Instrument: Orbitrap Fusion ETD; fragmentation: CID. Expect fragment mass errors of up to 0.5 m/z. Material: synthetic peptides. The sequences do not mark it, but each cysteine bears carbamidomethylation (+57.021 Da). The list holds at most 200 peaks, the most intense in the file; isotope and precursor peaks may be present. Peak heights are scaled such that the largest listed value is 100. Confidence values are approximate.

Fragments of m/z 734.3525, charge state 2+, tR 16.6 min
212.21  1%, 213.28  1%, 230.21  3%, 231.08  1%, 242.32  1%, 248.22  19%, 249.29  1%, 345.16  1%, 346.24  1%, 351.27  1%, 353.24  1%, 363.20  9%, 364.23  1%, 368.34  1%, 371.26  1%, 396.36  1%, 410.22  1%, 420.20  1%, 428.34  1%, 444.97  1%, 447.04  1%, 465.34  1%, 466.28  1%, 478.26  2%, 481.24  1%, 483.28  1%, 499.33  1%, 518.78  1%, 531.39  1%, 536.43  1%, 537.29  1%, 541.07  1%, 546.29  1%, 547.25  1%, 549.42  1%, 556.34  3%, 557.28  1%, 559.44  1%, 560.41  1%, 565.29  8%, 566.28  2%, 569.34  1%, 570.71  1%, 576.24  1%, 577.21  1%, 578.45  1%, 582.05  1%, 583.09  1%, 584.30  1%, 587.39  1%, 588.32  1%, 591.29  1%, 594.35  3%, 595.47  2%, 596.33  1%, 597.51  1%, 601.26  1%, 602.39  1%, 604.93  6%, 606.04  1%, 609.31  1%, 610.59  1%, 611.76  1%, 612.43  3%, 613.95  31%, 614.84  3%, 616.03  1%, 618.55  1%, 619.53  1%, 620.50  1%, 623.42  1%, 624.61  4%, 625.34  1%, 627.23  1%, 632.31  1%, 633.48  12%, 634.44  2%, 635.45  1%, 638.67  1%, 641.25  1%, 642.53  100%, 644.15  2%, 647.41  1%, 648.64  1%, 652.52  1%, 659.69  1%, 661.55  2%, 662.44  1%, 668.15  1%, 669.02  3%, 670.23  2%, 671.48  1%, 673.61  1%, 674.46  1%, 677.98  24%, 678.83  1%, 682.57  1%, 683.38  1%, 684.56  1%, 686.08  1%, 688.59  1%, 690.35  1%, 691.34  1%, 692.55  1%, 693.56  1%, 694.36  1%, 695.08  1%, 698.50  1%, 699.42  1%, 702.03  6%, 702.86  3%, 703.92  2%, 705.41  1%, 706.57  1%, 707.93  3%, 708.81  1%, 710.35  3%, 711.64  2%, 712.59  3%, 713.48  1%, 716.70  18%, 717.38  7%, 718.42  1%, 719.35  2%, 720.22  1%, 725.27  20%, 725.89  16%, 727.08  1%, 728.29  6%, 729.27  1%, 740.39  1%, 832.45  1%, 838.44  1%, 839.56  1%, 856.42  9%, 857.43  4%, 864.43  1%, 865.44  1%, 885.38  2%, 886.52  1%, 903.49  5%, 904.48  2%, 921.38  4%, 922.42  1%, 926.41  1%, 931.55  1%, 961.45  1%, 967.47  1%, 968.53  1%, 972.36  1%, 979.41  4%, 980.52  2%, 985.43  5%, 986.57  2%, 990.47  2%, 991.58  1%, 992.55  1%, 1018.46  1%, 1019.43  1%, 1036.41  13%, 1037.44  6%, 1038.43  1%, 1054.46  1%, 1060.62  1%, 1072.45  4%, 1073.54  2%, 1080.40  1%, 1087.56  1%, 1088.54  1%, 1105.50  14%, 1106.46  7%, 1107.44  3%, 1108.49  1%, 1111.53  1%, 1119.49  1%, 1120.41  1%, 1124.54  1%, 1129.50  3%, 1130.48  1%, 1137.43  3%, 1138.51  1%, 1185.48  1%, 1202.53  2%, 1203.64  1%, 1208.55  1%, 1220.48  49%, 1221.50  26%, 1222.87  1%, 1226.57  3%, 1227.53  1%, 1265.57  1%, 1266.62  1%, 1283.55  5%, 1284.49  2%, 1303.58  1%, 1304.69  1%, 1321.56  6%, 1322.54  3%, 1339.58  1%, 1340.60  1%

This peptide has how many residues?
Number of residues: 14.

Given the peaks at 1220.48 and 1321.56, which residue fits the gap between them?
That is a gap of 101.08, so it matches threonine (T) (residue mass 101.05).

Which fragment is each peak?
248.22: y2
363.20: y3
565.29: y5
728.29: y6
856.42: y7
985.43: y8
1072.45: y9
1129.50: y10
1226.57: y11
613.95: y11^2
1283.55: y12
642.53: y12^2
677.98: y13^2
612.43: b7
903.49: b9
990.47: b10
1105.50: b11
1220.48: b12
1321.56: b13
230.21: y2-H2O
710.35: y6-H2O
633.48: y12-H2O^2
594.35: b7-H2O
1202.53: b12-H2O
725.27: precursor-H2O^2
364.23: y3 M+1
566.28: y5 M+1
595.47: b7-H2O M+1
729.27: y6 M+1
857.43: y7 M+1
904.48: b9 M+1
986.57: y8 M+1
991.58: b10 M+1
1073.54: y9 M+1
1106.46: b11 M+1
1130.48: y10 M+1
1203.64: b12-H2O M+1
1221.50: b12 M+1
1227.53: y11 M+1
1284.49: y12 M+1
1322.54: b13 M+1

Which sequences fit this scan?
LAGPGSEKYSDDTK
Reliability: near certain

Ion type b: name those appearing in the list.
b7, b9, b10, b11, b12 and b13.

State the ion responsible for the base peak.
It is y12^2 at m/z 642.53: the last 12 residues (GPGSEKYSDDTK), charge 2+.

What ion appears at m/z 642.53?
That's y12^2 at m/z 642.53, in other words the last 12 residues (GPGSEKYSDDTK), charge 2+.